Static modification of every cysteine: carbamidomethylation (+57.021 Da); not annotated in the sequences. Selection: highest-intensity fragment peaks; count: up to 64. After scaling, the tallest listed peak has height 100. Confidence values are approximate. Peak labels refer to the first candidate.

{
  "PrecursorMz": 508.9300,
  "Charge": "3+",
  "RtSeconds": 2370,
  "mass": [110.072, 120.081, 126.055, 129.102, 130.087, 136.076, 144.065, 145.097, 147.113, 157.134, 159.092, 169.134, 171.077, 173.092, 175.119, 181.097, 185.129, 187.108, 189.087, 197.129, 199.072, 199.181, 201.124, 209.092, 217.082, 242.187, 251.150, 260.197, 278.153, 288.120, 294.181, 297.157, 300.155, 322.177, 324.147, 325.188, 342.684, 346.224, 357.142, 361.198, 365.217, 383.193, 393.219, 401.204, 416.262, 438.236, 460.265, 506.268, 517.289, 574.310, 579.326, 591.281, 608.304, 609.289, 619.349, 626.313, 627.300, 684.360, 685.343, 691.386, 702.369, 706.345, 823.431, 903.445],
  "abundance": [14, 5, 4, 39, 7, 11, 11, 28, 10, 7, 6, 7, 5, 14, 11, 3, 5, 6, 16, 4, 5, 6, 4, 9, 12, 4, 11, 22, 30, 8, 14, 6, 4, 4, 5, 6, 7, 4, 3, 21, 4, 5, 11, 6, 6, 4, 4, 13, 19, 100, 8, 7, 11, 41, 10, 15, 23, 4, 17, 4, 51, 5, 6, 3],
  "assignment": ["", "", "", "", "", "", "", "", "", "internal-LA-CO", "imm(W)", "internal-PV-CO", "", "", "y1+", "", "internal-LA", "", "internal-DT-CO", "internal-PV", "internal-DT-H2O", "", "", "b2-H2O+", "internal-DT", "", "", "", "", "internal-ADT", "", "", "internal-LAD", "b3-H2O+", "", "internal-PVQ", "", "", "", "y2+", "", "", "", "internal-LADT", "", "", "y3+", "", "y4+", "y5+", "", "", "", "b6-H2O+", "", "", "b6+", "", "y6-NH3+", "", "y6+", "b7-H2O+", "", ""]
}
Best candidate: Q(+0.98)PLADTPVQGGVWR
Reliability: fair, 80%
Other contenders: QPLADTPVQGGVWR with an M+1 precursor [speculative, 20%]
Either deamidation, or the instrument picked a heavier isotope.
From protein: Diphthine methyltransferase (DPH7, Q9BTV6)
Organism: Homo sapiens
Measured neutral mass: 1523.768 Da

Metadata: The analysed material came from Homo sapiens. Digestion enzyme: trypsin. Fragmented using HCD.